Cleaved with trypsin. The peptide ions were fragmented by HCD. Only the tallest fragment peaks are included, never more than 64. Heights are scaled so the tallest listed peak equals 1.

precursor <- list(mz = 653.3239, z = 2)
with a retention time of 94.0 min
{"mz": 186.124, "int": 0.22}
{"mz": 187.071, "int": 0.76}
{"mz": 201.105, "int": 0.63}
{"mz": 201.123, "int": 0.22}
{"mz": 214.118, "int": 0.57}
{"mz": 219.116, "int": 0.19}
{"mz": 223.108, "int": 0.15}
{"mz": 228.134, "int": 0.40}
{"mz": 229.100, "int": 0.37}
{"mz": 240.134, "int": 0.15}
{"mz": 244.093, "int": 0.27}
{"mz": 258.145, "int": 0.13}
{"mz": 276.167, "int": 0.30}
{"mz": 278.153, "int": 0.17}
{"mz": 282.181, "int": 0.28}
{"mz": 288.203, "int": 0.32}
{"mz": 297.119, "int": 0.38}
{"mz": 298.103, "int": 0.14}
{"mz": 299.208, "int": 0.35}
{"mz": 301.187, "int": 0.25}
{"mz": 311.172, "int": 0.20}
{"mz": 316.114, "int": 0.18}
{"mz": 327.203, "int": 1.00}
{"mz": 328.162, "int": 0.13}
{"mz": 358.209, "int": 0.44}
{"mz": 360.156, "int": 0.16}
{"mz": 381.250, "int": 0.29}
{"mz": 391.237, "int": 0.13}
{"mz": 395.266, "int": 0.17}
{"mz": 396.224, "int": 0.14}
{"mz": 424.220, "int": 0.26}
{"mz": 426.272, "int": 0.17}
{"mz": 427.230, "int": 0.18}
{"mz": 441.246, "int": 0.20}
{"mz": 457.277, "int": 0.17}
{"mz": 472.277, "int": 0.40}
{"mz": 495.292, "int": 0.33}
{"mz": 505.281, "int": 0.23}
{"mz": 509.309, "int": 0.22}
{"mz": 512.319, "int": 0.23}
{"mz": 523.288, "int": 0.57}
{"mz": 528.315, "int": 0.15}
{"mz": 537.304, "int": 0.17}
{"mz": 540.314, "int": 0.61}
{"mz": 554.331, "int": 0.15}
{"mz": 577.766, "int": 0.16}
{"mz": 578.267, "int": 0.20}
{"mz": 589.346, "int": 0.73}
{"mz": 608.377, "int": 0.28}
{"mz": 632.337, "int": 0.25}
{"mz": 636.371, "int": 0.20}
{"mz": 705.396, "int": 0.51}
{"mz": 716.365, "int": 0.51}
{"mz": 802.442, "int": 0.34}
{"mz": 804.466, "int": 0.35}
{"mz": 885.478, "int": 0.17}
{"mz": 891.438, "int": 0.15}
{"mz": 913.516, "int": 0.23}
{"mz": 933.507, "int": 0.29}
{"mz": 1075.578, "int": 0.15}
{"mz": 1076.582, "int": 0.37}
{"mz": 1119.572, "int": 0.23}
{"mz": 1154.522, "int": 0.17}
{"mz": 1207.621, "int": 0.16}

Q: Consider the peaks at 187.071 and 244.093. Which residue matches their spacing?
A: With a residue mass of 57.021, glycine (G) matches the gap of 57.022.

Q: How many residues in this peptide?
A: The peptide is 12 residues long.

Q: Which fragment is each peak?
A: {"y2": 278.153, "y3": 391.237, "y4": 505.281, "y6": 705.396, "y7": 804.466, "y8": 933.507, "y10": 1119.572, "b2": 187.071, "b3": 244.093}

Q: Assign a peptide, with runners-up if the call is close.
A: GEGEEVTVNLMK
Confidence: secure, 99%
Runners-up: none close

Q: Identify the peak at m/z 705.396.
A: The ion y6 accounts for m/z 705.396: the last 6 residues (TVNLMK), charge 1+.

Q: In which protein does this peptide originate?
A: Magnesium-protoporphyrin IX monomethyl ester oxidative cyclase, 66 kDa subunit (bchE, H2VFK1), residues 123 to 134.